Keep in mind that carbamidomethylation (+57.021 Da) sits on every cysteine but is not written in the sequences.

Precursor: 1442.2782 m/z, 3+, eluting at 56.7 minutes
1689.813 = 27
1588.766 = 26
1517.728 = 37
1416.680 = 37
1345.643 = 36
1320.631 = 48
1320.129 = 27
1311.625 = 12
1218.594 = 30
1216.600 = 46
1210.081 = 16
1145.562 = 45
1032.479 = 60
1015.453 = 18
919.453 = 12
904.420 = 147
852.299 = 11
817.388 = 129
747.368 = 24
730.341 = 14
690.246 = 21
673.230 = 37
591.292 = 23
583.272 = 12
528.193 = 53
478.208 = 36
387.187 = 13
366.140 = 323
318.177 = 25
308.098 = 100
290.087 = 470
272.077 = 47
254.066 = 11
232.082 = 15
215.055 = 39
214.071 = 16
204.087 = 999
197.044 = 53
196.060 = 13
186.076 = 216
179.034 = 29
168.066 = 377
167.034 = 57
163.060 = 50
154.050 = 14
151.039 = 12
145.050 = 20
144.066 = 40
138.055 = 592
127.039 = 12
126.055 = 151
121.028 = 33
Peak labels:
ox HexNAc fragment 138.055
ox HexNAc fragment 144.066
ox HexNAc-2H2O 168.066
ox HexNAc-H2O 186.076
ox HexNAc 204.087
ox NeuGc-H2O 290.087
ox NeuGc 308.098
y3 318.177
ox HexHexNAc 366.140
b4 387.187
y4 478.208
ox Hex2HexNAc 528.193
b6-NH3 583.272
y5 591.292
b7-NH3 730.341
b7 747.368
y7 817.388
y8 904.420
b9 919.453
y9-NH3 1015.453
y9 1032.479
y10 1145.562
y11 1216.600
Y0++ 1218.594
Y1++ 1320.129
Y1++ M+1 1320.631
y12 1345.643
y13 1416.680
y14 1517.728
y15 1588.766
y16 1689.813
Proposed peptides:
1. SLGEVN(+1888.65)FTATAEALQSPELCGNK (90%)
Modifications: an N-glycan of composition HexNAc3Hex6NeuGc1 on N6
Calculated monoisotopic mass: 4323.8092 Da
Share of listed intensity explained: 86%
Cleavages seen: 14 of 22
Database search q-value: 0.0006
Source protein: Pregnancy zone protein (Pzp, Q61838)
Residues: 876-898

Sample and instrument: The material is from Mus musculus. Sample details: material: blood plasma. Cleavage enzyme: trypsin. Dissociation method: HCD.